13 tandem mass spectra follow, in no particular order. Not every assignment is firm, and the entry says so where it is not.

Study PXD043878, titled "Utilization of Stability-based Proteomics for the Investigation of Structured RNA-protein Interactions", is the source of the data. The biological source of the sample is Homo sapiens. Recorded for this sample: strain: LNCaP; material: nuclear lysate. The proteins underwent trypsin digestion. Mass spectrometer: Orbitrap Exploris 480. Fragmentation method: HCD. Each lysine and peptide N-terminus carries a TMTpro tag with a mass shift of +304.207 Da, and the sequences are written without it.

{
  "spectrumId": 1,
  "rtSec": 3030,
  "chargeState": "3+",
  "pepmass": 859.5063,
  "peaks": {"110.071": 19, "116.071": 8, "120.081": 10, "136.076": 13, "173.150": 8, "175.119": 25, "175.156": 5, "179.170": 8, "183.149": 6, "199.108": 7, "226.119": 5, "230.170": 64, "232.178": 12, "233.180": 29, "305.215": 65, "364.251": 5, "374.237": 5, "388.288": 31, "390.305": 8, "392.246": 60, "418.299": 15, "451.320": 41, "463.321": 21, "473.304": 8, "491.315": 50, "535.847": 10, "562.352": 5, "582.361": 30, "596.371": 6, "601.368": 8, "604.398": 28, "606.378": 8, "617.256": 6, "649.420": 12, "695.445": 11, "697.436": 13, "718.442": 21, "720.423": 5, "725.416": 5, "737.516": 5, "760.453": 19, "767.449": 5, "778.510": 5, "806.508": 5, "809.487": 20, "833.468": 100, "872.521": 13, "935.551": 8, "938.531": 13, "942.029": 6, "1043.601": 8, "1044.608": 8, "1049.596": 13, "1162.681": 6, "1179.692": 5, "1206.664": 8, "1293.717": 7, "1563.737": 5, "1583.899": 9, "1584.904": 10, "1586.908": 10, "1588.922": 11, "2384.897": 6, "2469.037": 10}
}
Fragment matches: y(1)+ +K (451.32), y(2)+ +M (582.36), y(3)+ +I (695.45), y(4)+ +N (809.49), y(5)+ +E (938.53), y(7)++ +YK (767.45), y(9)++ +PI (872.52), b(1)+ +S (392.25), b(2)+ +V (491.32), b(3)+ +I (604.40), b(4)+ +N (718.44), b(5)+ +D (833.47), b(7)+ +PI (1043.60), b(8)+ +Y (1206.66), b(2)-H2O+ (473.30), a(1)+ (364.25), a(2)+ (463.32), internal KE (562.35), internal YK (596.37), internal YKE (725.42), internal PIYK (806.51), internal PIYKE (935.55), internal PIYKEN (1049.60), immonium Y (136.08), tag ion (305.22), b(7)+ M+1 (1044.61)
Putative peptide: SVINDPIYKENIMK (99%)
Precursor mass error: +4.1 ppm; Intensity explained: 56%; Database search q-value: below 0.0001; Protein match: UDP-glucuronosyltransferase 2B17 (UGT2B17, O75795)

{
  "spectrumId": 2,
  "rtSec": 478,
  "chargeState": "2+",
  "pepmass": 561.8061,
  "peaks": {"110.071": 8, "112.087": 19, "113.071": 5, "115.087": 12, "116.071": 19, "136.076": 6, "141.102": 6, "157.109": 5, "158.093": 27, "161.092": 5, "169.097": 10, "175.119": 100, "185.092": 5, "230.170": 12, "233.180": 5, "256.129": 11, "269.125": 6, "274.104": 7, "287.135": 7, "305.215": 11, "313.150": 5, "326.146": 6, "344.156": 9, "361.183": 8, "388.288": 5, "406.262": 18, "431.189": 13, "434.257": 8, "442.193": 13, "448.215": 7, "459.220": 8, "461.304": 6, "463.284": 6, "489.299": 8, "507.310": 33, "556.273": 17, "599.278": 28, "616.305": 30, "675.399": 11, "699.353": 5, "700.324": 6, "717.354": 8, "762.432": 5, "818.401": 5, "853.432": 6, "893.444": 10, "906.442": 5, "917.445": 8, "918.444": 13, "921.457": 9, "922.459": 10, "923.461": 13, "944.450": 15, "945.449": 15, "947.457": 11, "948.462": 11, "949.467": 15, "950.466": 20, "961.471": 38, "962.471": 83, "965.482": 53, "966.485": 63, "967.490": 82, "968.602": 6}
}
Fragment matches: y(1)+ +R (175.12), y(3)+ +GE (361.18), y(4)+ +S (448.22), y(6)+ +PA (616.31), y(7)+ +T (717.35), b(1)+ +T (406.26), b(2)+ +T (507.31), b(4)+ +PA (675.40), b(5)+ +S (762.43), y(1)-H2O+ (157.11), y(1)-NH3+ (158.09), y(2)-NH3+ (287.14), y(3)-NH3+ (344.16), y(4)-NH3+ (431.19), y(6)-NH3+ (599.28), y(7)-NH3+ (700.32), b(2)-H2O+ (489.30), internal PAS (256.13), internal SGE (274.10), internal PASG (313.15), internal PASGE (442.19), immonium R-NH3 (112.09), tag ion (305.22)
Putative peptide: TTPASGER (99%)
Precursor mass error: -2.2 ppm; Intensity explained: 37%; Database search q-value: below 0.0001; Protein match: Nucleoprotein TPR (TPR, P12270)

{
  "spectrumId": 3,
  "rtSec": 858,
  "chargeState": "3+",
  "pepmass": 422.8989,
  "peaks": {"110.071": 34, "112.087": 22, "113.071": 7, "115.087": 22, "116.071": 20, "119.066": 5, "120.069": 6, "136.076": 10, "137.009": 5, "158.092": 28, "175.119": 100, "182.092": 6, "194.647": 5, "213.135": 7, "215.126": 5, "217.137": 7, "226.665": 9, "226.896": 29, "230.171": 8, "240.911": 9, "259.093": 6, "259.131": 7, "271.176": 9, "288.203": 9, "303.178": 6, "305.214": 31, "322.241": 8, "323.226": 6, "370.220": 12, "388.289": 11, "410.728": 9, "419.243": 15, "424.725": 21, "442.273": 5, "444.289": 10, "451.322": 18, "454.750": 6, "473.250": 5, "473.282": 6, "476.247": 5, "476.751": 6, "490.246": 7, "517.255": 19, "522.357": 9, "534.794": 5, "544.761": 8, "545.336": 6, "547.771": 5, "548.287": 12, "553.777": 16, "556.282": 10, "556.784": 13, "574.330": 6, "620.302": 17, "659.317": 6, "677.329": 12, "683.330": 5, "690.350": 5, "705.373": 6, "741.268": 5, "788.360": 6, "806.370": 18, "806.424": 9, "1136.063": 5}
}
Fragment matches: y(1)+ +R (175.12), y(2)+ +I (288.20), y(3)+ +M (419.24), y(4)+ +E (548.29), y(5)+ +E (677.33), y(6)+ +E (806.37), b(4)++ (424.73), b(5)++ +M (490.25), y(1)-NH3+ (158.09), y(2)-NH3+ (271.18), y(5)-H2O+ (659.32), y(6)-H2O+ (788.36), immonium R-NH3 (112.09), tag ion (305.21)
Putative peptide: REEEMIR (99%)
Precursor mass error: +2.1 ppm; Intensity explained: 39%; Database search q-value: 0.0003; Protein match: Paraspeckle component 1 (PSPC1, Q8WXF1)

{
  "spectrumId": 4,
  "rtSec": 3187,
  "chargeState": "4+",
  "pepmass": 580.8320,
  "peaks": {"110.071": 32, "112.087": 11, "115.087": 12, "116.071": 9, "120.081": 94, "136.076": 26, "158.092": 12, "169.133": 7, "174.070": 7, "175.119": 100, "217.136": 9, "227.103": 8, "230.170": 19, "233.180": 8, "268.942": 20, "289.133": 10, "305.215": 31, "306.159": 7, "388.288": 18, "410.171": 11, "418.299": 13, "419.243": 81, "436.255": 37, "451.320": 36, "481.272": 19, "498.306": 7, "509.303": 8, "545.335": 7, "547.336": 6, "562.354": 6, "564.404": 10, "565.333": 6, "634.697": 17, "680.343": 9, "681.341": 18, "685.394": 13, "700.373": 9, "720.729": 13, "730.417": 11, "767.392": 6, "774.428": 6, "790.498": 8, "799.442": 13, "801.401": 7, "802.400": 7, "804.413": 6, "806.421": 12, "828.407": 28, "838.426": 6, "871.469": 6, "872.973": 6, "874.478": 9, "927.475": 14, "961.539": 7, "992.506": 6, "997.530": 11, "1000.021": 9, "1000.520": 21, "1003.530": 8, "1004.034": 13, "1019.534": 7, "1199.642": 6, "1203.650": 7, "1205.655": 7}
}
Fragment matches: y(1)+ +R (175.12), y(2)+ +M (306.16), y(3)+ +L (419.24), y(5)+ +FD (681.34), y(6)+ +F (828.41), y(7)+ +V (927.48), b(6)+ (961.54), b(6)++ (481.27), b(8)+++ +KV (498.31), b(9)+++ +F (547.34), b(11)+++ +FD (634.70), y(1)-NH3+ (158.09), y(2)-NH3+ (289.13), y(12)-NH3++ (871.47), b(2)-NH3+ (545.34), b(4)-NH3+ (730.42), internal FFD (410.17), immonium R-NH3 (112.09), immonium F (120.08), tag ion (305.22)
Putative peptide: TRANVDKVFFDLMR (99%)
Precursor mass error: -1.3 ppm; Intensity explained: 49%; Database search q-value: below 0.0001

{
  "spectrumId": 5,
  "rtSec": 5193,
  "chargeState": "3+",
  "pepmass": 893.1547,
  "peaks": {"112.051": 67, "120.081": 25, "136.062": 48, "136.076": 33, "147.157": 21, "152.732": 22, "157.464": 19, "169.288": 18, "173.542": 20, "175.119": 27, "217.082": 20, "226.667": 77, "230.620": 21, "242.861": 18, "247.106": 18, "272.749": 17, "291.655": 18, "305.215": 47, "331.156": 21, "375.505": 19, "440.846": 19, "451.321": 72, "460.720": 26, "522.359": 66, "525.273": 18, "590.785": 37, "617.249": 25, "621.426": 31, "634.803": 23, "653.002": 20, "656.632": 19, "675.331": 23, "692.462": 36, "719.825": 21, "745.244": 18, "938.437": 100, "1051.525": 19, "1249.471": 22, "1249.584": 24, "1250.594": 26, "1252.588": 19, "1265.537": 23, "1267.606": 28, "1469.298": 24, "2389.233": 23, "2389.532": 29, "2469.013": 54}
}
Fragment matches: y(1)+ +K (451.32), y(2)+ +A (522.36), y(3)+ +V (621.43), y(4)+ +A (692.46), b(6)+ (938.44), b(7)+ +I (1051.53), b(9)+ +ES (1267.61), b(9)-H2O+ (1249.58), immonium Y (136.08), tag ion (305.22), b(9)-H2O+ M+1 (1250.59)
Putative peptide: QSSESDIESVIYTIEAVAK (90%)
Precursor mass error: +2.5 ppm; Intensity explained: 34%; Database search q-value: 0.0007; Protein match: HMG box transcription factor BBX (BBX, Q8WY36)

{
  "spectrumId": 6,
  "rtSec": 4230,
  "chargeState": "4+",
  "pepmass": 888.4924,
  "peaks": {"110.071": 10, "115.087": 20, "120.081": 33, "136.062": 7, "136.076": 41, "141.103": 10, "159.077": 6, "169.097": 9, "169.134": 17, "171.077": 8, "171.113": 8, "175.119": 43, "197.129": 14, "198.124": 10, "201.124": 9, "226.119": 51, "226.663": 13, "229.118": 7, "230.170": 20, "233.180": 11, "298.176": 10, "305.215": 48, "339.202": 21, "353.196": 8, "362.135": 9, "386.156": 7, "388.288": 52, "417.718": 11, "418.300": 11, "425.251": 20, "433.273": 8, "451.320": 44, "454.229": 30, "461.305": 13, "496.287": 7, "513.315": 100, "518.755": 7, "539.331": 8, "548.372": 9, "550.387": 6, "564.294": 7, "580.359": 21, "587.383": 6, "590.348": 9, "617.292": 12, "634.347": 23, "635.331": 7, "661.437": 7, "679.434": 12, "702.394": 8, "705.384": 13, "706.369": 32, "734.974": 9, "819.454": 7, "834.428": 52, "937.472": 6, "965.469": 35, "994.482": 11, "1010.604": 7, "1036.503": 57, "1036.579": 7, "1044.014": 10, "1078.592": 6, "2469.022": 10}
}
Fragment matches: y(1)+ +K (451.32), y(2)+ +E (580.36), y(3)+ +V (679.43), y(6)++ +KPI (661.44), y(7)++ +F (734.97), b(4)+ (634.35), b(5)+ +A (705.38), b(6)+ +E (834.43), b(7)+ +M (965.47), b(8)+ +A (1036.50), a(7)+ (937.47), internal PQI (339.20), internal PQID (454.23), internal PQIDY (617.29), immonium F (120.08), immonium Y (136.08), tag ion (305.22)
Putative peptide: GGTNAEMAPQIDYTVMVFKPIVEK (90%)
Precursor mass error: +0.2 ppm; Intensity explained: 40%; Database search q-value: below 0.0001; Protein match: RNA 3'-terminal phosphate cyclase (RTCA, O00442)

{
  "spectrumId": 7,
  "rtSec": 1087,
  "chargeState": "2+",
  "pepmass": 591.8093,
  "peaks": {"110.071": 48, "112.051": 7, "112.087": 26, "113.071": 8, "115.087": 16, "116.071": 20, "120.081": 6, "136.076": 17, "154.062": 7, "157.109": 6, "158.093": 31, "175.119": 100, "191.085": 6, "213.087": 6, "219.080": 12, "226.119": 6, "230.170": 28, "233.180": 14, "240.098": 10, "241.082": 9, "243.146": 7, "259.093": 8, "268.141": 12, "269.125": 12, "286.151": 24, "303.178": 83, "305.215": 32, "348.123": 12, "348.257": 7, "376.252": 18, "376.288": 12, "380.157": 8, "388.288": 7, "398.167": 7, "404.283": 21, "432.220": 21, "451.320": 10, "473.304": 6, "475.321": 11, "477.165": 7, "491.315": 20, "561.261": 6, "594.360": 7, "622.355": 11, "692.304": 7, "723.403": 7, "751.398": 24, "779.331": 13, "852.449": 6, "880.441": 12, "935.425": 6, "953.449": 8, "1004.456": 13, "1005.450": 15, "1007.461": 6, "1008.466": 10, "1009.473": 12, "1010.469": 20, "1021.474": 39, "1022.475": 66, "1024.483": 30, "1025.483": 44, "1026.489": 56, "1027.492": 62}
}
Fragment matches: y(1)+ +R (175.12), y(2)+ +Q (303.18), y(3)+ +E (432.22), y(4)+ +E (561.26), y(5)+ +M (692.30), y(6)+ +S (779.33), b(1)+ +V (404.28), b(2)+ +S (491.32), b(3)+ +M (622.36), b(4)+ +E (751.40), b(5)+ +E (880.44), y(1)-H2O+ (157.11), y(1)-NH3+ (158.09), y(2)-NH3+ (286.15), b(2)-H2O+ (473.30), a(1)+ (376.29), a(3)+ (594.36), a(4)+ (723.40), a(5)+ (852.45), internal SME (348.12), internal SMEE (477.17), immonium R-NH3 (112.09), tag ion (305.22)
Putative peptide: VSMEEQR (99%)
Precursor mass error: +0.5 ppm; Intensity explained: 41%; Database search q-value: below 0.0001; Protein match: 26S proteasome non-ATPase regulatory subunit 4 (PSMD4, P55036)

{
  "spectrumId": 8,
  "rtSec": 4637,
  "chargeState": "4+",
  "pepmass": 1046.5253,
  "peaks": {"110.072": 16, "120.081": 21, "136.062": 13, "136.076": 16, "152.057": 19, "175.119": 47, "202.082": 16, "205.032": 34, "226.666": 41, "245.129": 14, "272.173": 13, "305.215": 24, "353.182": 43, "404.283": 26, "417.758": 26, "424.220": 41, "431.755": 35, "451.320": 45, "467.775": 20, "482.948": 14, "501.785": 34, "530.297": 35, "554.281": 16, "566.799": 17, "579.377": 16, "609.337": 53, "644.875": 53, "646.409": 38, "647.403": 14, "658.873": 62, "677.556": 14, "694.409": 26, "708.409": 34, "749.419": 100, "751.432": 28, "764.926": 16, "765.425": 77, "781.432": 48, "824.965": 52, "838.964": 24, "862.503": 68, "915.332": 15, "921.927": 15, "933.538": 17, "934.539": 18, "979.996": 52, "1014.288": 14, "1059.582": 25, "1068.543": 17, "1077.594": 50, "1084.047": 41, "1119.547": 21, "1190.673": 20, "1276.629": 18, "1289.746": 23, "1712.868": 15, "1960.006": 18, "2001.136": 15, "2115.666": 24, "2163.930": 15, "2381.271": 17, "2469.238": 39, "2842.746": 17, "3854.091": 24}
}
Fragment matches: y(1)+ +R (175.12), y(7)+ (781.43), y(10)+ +ATD (1068.54), y(15)++ (980.00), b(1)+ +V (404.28), b(3)+ +LE (646.41), b(4)+ +C (749.42), b(5)+ +L (862.50), b(6)+ +A (933.54), b(8)+ +SG (1077.59), b(9)+ +I (1190.67), b(10)+ +V (1289.75), b(8)-H2O+ (1059.58), internal GSG (202.08), immonium H (110.07), immonium Y (136.08), tag ion (305.22), b(6)+ M+1 (934.54)
Putative peptide: VLECLASGIVMPDGSGIYDPCEKEATDAIGHLDR (90%)
Precursor mass error: -5.1 ppm; Intensity explained: 33%; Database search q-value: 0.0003; Protein match: Interleukin enhancer-binding factor 3 (ILF3, Q12906)

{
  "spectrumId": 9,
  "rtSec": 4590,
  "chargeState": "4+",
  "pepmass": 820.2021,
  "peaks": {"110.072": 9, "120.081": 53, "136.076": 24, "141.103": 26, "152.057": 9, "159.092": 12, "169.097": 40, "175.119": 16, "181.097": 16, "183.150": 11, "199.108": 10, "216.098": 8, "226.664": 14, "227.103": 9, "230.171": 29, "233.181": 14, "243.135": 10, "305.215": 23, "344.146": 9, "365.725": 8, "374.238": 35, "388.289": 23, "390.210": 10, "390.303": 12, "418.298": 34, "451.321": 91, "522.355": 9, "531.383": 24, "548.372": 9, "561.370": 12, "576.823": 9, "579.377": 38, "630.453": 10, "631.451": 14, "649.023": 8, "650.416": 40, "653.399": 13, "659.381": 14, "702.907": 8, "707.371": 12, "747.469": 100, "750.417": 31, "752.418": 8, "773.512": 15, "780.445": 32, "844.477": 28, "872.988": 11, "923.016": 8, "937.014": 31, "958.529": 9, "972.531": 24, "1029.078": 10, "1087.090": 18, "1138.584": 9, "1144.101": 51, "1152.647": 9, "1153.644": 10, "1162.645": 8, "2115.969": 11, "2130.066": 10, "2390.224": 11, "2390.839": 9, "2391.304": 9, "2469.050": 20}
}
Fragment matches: y(1)+ +K (451.32), y(2)+ +Q (579.38), y(3)+ +A (650.42), y(4)+ +P (747.47), y(4)++ (374.24), b(1)+ +L (418.30), b(2)+ +L (531.38), b(4)+ +IE (773.51), b(8)++ (659.38), b(10)++ +LE (780.45), b(11)++ +Q (844.48), b(12)++ +G (872.99), b(13)++ +Q (937.01), b(14)++ +A (972.53), b(15)++ +I (1029.08), b(17)++ +DD (1144.10), y(2)-H2O+ (561.37), y(4)-NH3++ (365.73), a(1)+ (390.30), internal PA-CO (141.10), internal PA (169.10), internal IE (243.14), internal IDD (344.15), tag ion (305.22)
Putative peptide: LLIEMEQRLEQGQAIDDLMPAQK (99%)
Precursor mass error: +2.6 ppm; Intensity explained: 57%; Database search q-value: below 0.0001; Protein match: Creatine kinase B-type (CKB, P12277)

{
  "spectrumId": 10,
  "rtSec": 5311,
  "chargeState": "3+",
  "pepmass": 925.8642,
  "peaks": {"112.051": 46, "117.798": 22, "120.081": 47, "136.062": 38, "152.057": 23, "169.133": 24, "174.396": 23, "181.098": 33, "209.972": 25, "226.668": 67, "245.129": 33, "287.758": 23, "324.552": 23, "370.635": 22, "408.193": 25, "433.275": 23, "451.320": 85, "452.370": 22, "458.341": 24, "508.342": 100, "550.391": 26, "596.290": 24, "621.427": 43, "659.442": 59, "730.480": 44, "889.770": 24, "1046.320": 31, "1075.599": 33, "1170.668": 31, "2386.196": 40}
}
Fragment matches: y(1)+ +K (451.32), y(2)+ +G (508.34), y(3)+ +L (621.43), b(1)+ +Q (433.28), b(3)+ +LL (659.44), b(4)+ +A (730.48), b(7)+ +EES (1075.60), b(8)-H2O+ (1170.67), internal PF (245.13), internal PFY (408.19), immonium F (120.08)
Putative peptide: QLLAEESLPTTPFYFILGK (90%)
Precursor mass error: -1.7 ppm; Intensity explained: 48%; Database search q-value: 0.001; Protein match: WD repeat-containing protein 75 (WDR75, Q8IWA0)

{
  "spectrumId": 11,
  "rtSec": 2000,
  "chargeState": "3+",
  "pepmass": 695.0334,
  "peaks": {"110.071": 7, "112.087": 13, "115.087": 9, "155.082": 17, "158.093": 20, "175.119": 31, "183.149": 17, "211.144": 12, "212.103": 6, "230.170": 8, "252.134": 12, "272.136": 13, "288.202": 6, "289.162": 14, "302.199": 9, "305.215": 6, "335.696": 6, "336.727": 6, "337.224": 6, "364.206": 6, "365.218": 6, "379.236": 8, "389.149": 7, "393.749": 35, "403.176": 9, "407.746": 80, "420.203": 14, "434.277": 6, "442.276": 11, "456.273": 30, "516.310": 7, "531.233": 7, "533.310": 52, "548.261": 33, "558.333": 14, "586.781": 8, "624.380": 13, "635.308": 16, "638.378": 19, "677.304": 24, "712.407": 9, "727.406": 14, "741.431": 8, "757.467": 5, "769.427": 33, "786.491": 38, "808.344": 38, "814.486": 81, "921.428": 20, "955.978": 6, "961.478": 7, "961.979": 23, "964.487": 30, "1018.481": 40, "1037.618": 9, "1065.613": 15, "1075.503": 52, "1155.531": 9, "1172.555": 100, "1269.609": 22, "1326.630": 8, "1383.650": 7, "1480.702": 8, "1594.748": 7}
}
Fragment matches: y(4)+ (814.49), y(4)++ (407.75), y(5)++ +P (456.27)
Putative peptide: CAELQGYCPVTYK (40%); else something unlisted (60%)

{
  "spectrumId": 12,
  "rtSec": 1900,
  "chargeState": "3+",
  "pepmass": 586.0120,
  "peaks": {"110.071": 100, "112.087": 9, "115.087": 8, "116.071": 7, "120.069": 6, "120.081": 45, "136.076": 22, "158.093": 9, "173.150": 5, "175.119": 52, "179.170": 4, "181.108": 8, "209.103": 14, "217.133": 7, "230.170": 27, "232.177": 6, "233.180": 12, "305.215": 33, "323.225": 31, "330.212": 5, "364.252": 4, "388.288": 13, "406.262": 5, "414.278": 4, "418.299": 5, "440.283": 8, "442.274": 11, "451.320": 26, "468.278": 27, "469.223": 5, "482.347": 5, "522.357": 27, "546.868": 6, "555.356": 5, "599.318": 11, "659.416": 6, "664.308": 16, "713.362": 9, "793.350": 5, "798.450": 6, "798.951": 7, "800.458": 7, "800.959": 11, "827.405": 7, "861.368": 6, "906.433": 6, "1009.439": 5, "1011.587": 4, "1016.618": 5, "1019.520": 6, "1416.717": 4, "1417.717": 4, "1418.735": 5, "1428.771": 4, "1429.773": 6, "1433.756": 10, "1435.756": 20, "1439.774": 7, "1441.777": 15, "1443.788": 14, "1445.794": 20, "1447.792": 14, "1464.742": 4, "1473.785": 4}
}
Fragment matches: y(1)+ +R (175.12), y(5)+ (664.31), y(6)+ +E (793.35), y(7)+ +I (906.43), y(8)+ +L (1019.52), b(3)++ +KLI (482.35), b(4)++ +E (546.87), y(1)-NH3+ (158.09), immonium R-NH3 (112.09), tag ion (305.22)
Putative peptide: KLIETQMER (90%)
Precursor mass error: -3.9 ppm; Intensity explained: 18%; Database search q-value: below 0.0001; Protein match: CCR4-NOT transcription complex subunit 3 (CNOT3, O75175)

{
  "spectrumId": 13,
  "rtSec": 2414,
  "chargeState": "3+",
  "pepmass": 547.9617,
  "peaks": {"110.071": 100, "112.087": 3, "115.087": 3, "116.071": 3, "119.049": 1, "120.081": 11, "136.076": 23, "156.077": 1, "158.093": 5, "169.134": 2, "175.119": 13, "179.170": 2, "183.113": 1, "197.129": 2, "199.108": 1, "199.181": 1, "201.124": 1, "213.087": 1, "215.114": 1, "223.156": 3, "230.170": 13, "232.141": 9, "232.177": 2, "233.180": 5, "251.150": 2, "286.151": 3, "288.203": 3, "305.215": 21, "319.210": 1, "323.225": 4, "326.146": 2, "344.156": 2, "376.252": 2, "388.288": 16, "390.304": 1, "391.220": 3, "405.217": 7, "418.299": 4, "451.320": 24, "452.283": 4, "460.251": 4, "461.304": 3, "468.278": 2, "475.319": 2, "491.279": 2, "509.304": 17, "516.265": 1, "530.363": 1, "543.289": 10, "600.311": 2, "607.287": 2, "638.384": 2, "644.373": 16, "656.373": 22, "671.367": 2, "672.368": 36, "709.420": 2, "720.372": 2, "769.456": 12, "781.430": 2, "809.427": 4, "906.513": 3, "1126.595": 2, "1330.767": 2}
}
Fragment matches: y(1)+ +R (175.12), y(2)+ +G (232.14), y(4)+ +VE (460.25), y(5)+ +M[Oxidation] (607.29), y(6)+ +I (720.37), b(1)+ +F (452.28), b(2)+ +G (509.30), b(3)+ +Y (672.37), b(4)+ +H (809.43), b(4)++ (405.22), y(1)-NH3+ (158.09), y(2)-NH3+ (215.11), y(3)-NH3+ (344.16), y(5)-CH4SO+ (543.29), y(6)-CH4SO+ (656.37), y(7)-CH4SO+ (769.46), y(8)-CH4SO+ (906.51), y(10)-CH4SO+ (1126.60), a(3)+ (644.37), a(4)+ (781.43), internal HI-CO (223.16), internal HI (251.15), immonium H (110.07), immonium R-NH3 (112.09), immonium F (120.08), immonium Y (136.08), tag ion (305.22)
Putative peptide: FGYHIIM[Oxidation]VEGR (99%)
Precursor mass error: -2.2 ppm; Intensity explained: 73%; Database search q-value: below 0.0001; Protein match: Peptidyl-prolyl cis-trans isomerase NIMA-interacting 4 (PIN4, Q9Y237)